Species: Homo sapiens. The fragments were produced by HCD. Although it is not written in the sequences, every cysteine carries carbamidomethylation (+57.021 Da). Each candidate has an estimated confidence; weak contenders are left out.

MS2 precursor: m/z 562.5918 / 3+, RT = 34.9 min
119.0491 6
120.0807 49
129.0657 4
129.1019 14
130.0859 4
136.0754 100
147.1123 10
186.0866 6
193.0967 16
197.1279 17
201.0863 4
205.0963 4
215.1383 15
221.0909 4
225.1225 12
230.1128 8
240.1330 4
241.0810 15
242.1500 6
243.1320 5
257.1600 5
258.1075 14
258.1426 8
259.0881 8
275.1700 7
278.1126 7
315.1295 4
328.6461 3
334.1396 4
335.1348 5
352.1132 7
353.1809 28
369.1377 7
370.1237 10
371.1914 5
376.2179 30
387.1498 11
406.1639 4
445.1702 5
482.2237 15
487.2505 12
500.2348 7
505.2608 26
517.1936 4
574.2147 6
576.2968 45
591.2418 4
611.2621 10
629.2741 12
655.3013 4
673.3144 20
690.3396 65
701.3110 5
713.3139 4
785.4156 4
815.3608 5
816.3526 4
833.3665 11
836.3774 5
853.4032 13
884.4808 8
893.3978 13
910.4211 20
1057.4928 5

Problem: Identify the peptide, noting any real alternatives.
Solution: ELQEEFGYNAETQK, high

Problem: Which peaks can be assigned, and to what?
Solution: imm(Y) (136.0754), y6 (690.3396), imm(F) (120.0807), y5 (576.2968), y3 (376.2179), b3-H2O (353.1809), y4 (505.2608), y6-NH3 (673.3144), y8 (910.4211), internal-GY-CO (193.0967), a2 (215.1383), b4-H2O (482.2237), y1-H2O (129.1019), internal-QE (258.1075), y8-NH3 (893.3978), y7 (853.4032), b2-H2O (225.1225), b5 (629.2741), y4-H2O (487.2505), b7 (833.3665), internal-QEE (387.1498), y1 (147.1123), b5-H2O (611.2621), y2-NH3 (258.1426), internal-TQ (230.1128), b4 (500.2348), y2 (275.1700), internal-YN (278.1126), internal-QEE-H2O (369.1377), internal-LQ (242.1500), internal-NA (186.0866), y7-NH3 (836.3774), b3 (371.1914), b7-H2O (815.3608), y9 (1057.4928), y2-H2O (257.1600), b2 (243.1320), internal-GYN (335.1348), internal-EFG (334.1396), internal-GY (221.0909), internal-AE (201.0863), internal-NAE (315.1295), y1-NH3 (130.0859), y12-H2O^2 (713.3139), internal-FG (205.0963)

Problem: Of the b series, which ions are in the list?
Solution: b2, b3, b4, b5 and b7.